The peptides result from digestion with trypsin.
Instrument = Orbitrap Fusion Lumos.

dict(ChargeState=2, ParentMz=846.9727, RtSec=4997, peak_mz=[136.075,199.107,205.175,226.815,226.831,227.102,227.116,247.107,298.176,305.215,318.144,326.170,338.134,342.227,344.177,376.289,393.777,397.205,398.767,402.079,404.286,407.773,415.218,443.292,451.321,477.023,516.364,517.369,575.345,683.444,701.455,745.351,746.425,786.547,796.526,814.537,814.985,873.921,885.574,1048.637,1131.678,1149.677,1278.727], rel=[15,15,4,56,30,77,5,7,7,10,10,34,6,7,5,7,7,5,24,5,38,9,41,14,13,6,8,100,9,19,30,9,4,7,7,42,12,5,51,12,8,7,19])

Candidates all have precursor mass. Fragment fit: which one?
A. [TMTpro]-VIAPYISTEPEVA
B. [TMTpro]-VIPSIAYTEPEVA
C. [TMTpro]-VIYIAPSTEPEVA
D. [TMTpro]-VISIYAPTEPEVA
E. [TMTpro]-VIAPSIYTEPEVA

Candidate B: [TMTpro]-VIPSIAYTEPEVA.

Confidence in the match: very high, 99%
Peaks accounted for:
517.369  b2
227.102  internal-EP
885.574  b6
814.537  b5
415.218  y4
404.286  b1
326.170  internal-PEV
701.455  b4
683.444  b4-H2O
1278.727  b9
199.107  internal-EP-CO
136.075  imm. Y
1048.637  b7
305.215  cleaved tag
1131.678  b8-H2O
786.547  a5
376.289  a1
1149.677  b8
796.526  b5-H2O
298.176  internal-IPS
397.205  y4-H2O